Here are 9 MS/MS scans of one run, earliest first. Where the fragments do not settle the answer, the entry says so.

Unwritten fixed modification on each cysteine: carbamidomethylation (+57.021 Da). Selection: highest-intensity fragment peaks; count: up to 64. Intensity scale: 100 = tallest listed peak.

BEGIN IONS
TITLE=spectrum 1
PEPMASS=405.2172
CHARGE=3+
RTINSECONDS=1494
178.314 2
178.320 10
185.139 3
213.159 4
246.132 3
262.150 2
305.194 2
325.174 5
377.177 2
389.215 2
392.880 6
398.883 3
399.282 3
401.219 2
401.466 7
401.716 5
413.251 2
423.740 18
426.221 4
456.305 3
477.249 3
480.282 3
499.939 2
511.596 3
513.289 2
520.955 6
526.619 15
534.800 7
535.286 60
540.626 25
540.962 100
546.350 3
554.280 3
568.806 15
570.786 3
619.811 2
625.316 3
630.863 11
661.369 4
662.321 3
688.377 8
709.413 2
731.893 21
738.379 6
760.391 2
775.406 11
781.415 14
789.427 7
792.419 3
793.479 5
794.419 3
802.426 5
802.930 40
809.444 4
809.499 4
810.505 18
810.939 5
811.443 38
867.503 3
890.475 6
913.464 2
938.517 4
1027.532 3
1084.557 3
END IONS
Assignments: 867.50 is y8, 513.29 is y10(2+) +AS, 325.17 is z3 +HGK, 426.22 is z4 +T, 554.28 is z5 +Q, 625.32 is z6 +A, 938.52 is z9 +SIL, 477.25 is c5, 661.37 is c7 +LA, 789.43 is c8 +Q, 890.48 is c9 +T, 1027.53 is c10 +H, 1084.56 is c11 +G
Peptide: MGASILAQTHGK [0.90]
Order taken from the database: M1-G2

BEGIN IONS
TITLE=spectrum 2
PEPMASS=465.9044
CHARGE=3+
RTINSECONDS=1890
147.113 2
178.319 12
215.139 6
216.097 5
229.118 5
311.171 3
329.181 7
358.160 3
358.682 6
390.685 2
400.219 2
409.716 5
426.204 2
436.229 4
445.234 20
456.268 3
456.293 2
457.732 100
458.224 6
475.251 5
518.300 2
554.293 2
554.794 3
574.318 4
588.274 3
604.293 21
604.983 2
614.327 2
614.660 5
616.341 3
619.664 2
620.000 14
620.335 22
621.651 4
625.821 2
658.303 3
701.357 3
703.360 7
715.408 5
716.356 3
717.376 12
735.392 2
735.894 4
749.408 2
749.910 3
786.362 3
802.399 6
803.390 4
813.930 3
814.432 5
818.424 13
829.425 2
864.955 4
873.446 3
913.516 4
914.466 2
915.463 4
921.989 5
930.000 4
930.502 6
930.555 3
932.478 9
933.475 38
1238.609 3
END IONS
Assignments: 616.34 is y6, 625.82 is z13(2+), 390.69 is b8(2+), 426.20 is b9(2+) +A, 1238.61 is c13
Peptide: EHGASQVAAAIDAR [0.90]
Order taken from the database: H2-A8, A10-A13

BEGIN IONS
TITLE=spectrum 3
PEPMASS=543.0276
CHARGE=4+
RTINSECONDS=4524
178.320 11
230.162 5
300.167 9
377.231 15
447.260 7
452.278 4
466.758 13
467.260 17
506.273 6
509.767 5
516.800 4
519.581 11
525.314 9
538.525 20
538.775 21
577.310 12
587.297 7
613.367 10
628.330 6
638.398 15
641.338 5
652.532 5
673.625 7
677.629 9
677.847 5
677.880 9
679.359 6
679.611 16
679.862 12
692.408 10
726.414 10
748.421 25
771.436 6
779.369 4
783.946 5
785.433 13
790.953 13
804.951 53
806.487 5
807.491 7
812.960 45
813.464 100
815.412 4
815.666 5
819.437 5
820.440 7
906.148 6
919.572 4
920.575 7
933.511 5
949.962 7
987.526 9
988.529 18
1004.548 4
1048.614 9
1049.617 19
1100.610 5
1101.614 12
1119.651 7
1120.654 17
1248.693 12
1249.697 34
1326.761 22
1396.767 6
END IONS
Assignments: 613.37 is y5, 771.44 is y7 +GT, 519.58 is b15(3+), 628.33 is c12(2+), 949.96 is c18(2+), 538.53 is precursor-H2O(4+), 538.78 is precursor-NH3(4+)
Peptide: HNPLSHPGGLEVCGTPIDLR [0.60]; or another sequence or form [0.40]

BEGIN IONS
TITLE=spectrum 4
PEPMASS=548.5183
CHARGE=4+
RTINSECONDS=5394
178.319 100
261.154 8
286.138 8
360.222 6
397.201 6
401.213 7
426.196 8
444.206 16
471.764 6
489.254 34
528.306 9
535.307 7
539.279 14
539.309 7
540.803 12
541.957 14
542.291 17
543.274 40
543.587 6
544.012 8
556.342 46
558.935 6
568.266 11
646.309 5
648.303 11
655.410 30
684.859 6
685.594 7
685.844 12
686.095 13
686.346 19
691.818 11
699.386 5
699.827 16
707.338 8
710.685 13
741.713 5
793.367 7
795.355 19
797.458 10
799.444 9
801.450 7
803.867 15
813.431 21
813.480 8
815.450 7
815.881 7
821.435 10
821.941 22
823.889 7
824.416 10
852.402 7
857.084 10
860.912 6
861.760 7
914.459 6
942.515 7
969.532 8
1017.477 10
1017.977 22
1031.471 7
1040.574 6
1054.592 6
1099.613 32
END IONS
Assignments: 489.25 is y4, 699.83 is y12(2+), 648.30 is z11(2+), 691.82 is z12(2+) +S, 1031.47 is z17(2+), 397.20 is b6(2+), 795.36 is b13(2+), 568.27 is b14(3+) +L, 646.31 is c11(2+), 803.87 is c13(2+) +EW, 1017.48 is c17(2+), 544.01 is precursor-H2O(4+), 1017.98 is c17(2+) isotope
Peptide: LHEQVWSEGHAEWLGAWR [0.90]
Order taken from the database: H2-W6, E8-A11, E12-W13, G15-W17

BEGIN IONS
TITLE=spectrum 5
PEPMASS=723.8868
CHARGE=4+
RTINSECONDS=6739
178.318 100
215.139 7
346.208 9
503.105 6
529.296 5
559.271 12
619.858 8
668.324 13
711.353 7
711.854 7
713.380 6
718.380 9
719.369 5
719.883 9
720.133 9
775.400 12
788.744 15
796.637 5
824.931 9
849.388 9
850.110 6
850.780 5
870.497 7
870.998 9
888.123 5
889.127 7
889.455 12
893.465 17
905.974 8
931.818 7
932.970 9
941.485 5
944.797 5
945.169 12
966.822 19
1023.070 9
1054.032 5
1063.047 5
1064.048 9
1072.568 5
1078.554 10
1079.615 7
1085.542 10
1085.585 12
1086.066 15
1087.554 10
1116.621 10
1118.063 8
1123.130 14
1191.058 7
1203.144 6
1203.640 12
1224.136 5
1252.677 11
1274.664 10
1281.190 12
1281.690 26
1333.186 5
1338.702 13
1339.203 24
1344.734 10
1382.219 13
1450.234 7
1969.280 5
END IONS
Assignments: 788.74 is y22(3+), 893.47 is y25(3+) +NTV, 849.39 is z8, 711.35 is z14(2+), 775.40 is z15(2+) +K, 824.93 is z16(2+) +V, 889.46 is z17(2+) +E, 932.97 is z18(2+) +S, 1054.03 is z20(2+) +LE, 1118.06 is z21(2+) +Q, 1224.14 is z23(2+) +VL, 1274.66 is z24(2+) +T, 850.11 is z24(3+), 888.12 is z25(3+) +N, 215.14 is b2 +TI, 529.30 is b5 +NTV, 346.21 is c3 +TIN, 1116.62 is c10, 1344.73 is c12 +EV, 870.50 is c16(2+), 1023.07 is c19(2+) +APH, 1079.62 is c20(2+) +L, 1123.13 is c21(2+) +S, 1203.14 is c22(2+) +C, 1252.68 is c23(2+) +V, 1281.19 is c24(2+) +G, 1338.70 is c25(2+) +D, 1382.22 is c26(2+) +S, 711.85 is z14(2+) isotope, 871.00 is c16(2+) isotope, 1203.64 is c22(2+) isotope, 1281.69 is c24(2+) isotope, 1339.20 is c25(2+) isotope
Peptide: TINTVLQLESEVKVPAAPHLSCVGDSK [0.75]; or TLNTVLQLESEVKVPAAPHLSCVGDSK [0.25]
Mass alone cannot separate the I and L versions.

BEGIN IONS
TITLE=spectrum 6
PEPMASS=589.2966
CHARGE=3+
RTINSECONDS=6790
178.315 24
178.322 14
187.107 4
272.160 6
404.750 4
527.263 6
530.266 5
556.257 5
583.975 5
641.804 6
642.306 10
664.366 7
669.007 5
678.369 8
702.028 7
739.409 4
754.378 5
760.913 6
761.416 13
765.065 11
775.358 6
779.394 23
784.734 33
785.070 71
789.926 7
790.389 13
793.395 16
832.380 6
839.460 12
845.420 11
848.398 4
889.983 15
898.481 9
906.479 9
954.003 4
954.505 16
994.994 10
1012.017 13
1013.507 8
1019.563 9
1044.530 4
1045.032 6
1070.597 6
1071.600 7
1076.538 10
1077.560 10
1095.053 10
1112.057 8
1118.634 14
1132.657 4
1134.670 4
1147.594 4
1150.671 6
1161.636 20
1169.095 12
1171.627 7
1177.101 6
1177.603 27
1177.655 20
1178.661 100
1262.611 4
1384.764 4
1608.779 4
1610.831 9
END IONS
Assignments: 790.39 is y13(2+), 527.26 is y13(3+), 754.38 is z6, 1262.61 is z10, 187.11 is b2 +SV, 898.48 is c8, 1013.51 is c9 +D, 1608.78 is c14
Peptide: SVGPFVFFDHM[+15.9949]LPTR [0.90]
Order taken from the database: S1-V2, G3-F5, V6-F8, H10-T14

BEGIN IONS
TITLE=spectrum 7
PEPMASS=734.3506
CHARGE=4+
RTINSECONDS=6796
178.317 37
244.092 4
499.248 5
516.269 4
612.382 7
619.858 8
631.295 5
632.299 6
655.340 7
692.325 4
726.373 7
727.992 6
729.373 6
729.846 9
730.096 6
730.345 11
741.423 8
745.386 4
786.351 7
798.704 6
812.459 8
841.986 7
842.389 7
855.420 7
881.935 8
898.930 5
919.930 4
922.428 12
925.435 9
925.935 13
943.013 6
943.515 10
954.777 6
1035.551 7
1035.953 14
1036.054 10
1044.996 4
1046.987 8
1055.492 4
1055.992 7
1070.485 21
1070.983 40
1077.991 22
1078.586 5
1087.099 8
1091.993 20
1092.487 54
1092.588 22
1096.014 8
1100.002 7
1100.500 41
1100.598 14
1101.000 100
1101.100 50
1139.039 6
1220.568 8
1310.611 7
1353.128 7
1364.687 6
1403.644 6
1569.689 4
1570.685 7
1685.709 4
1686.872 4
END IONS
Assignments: 786.35 is z12(2+), 745.39 is c6, 1364.69 is c12, 881.94 is c15(2+) +HFN, 1045.00 is c17(2+) +YY, 1139.04 is c19(2+) +TS, 1220.57 is c20(2+) +Y, 1569.69 is y12-H2O, 1570.69 is y12-NH3, 729.85 is precursor-H2O(4+), 730.10 is precursor-NH3(4+), 730.35 is precursor-NH3(4+) isotope
Peptide: GLELEWSGQLPHHFNYYTSYTYTK [0.90]
Order taken from the database: G1-W6, S7-H12, H13-N15, T18-S19, T21-K24

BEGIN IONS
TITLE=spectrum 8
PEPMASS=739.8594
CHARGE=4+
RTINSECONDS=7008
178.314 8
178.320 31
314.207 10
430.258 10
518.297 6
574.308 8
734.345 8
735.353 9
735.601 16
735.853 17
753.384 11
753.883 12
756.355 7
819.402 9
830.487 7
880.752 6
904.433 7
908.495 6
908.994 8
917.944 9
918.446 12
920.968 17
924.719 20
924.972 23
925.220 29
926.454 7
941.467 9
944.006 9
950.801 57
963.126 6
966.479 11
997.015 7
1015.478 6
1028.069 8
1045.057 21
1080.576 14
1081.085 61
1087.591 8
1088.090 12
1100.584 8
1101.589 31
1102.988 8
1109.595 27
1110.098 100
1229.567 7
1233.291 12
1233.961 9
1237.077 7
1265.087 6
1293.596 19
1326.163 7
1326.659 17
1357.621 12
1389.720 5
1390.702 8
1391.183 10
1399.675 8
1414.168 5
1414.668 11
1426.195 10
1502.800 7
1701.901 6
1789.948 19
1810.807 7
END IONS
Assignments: 574.31 is z11(2+), 753.38 is z15(2+), 917.94 is z18(2+) +EAE, 1326.16 is z25(2+), 1810.81 is c16, 1102.99 is c20(2+), 1229.57 is c22(2+) +RP, 1265.09 is c23(2+) +A, 1293.60 is c24(2+) +G, 1357.62 is c25(2+) +Q, 1414.17 is c26(2+) +L, 735.35 is precursor-H2O(4+), 735.60 is precursor-NH3(4+), 735.85 is precursor-NH3(4+) isotope, 753.88 is z15(2+) isotope, 918.45 is z18(2+) isotope, 1326.66 is z25(2+) isotope, 1414.67 is c26(2+) isotope
Peptide: CEQILAYVEEAEAEASDAHARPAGQLK [0.90]
Order taken from the database: C1-E2, Q3-E9, E10-E12, A13-S16, D17-A20, R21-P22

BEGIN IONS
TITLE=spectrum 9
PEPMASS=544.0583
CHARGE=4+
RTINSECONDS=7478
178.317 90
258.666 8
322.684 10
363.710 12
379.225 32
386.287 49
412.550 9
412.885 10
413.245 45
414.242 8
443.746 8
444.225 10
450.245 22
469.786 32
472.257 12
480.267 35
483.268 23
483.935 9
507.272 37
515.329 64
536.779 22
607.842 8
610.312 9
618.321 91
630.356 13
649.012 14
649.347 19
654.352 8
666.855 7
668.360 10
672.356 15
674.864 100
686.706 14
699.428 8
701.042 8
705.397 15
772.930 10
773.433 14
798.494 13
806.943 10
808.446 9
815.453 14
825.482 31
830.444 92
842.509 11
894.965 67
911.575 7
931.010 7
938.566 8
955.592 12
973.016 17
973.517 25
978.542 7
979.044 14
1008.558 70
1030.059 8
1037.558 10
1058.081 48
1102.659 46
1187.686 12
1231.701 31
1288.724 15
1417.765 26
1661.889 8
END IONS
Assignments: 480.27 is y8(2+), 618.32 is y10(2+) +FE, 412.55 is y10(3+), 674.86 is y11(2+) +I, 450.25 is y11(3+), 483.27 is y12(3+) +V, 654.35 is y16(3+), 1037.56 is y17(2+) +L, 322.68 is z5(2+), 379.23 is z6(2+) +L, 443.75 is z7(2+) +E, 472.26 is z8(2+) +G, 536.78 is z9(2+) +E, 610.31 is z10(2+) +F, 666.86 is z11(2+) +I, 772.93 is z13(2+) +IV, 894.97 is z15(2+) +ED, 973.02 is z16(2+) +R, 649.01 is z16(3+), 686.71 is z17(3+) +L, 363.71 is b6(2+), 825.48 is b7 +V, 413.25 is b7(2+), 938.57 is b8 +I, 469.79 is b8(2+), 607.84 is b10(2+) +FE, 386.29 is c3 +VLR, 515.33 is c4 +E, 630.36 is c5 +D, 842.51 is c7 +IV, 955.59 is c8 +I, 1102.66 is c9 +F, 1231.70 is c10 +E, 1288.72 is c11 +G, 1417.77 is c12 +E, 830.44 is c14(2+) +LE, 1008.56 is c17(2+) +SLR, 412.89 is y10(3+) isotope, 649.35 is z16(3+) isotope, 773.43 is z13(2+) isotope, 973.52 is z16(2+) isotope
Peptide: VLREDIVIFEGELESLRR [0.90]
Order taken from the database: S15-R17

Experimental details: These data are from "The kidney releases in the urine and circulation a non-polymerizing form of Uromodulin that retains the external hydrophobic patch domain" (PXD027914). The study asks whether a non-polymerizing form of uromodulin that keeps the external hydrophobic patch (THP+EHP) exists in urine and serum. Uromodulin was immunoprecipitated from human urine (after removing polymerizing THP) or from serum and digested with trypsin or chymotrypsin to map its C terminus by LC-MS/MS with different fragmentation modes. Experimental condition: organism: Homo sapiens; method: Orbitrap Fusion Lumos, trypsin digest, EThcD. Protease used: trypsin. Spectra were acquired by EThcD fragmentation.